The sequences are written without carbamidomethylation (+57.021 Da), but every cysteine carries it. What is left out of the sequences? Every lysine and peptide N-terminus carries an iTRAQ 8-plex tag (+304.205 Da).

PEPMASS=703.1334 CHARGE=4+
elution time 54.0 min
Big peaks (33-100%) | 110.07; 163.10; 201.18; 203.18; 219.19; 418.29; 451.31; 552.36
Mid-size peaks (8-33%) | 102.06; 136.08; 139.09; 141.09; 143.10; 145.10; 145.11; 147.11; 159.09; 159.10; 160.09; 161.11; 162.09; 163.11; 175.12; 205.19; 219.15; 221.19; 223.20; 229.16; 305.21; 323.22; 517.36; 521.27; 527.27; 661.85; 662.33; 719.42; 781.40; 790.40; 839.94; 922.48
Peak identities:
- y1, 451.31
- y2, 552.36
- b1, 418.29
- b2, 517.36
- b4, 719.42
- b9 2+, 661.85
- b14 2+, 922.48
- b12-H2O 2+, 790.40
- b13-H2O 2+, 839.94
- imm(E), 102.06
- imm(H), 110.07
- cleaved tag, 305.21
Proposed sequence: LVSN[Deamidated]HSLHETSSVFVDSLTK
Confidence: 90%
Elemental formula: C110[13C]14H201N31[15N]2O40
Monoisotopic mass: 2808.5119 Da
Precursor error: -2.6 ppm
From protein: Filamin-A (FLNA, P21333)
Protein's organism: Homo sapiens
Precursor neutral mass: 2808.504 Da

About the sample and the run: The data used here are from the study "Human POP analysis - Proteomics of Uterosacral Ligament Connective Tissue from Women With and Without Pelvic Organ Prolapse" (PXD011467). Origin (species): Homo sapiens. Recorded for this sample: material: uterosacral ligament connective tissue. Proteolytic enzyme: trypsin. Instrument of acquisition: Q Exactive.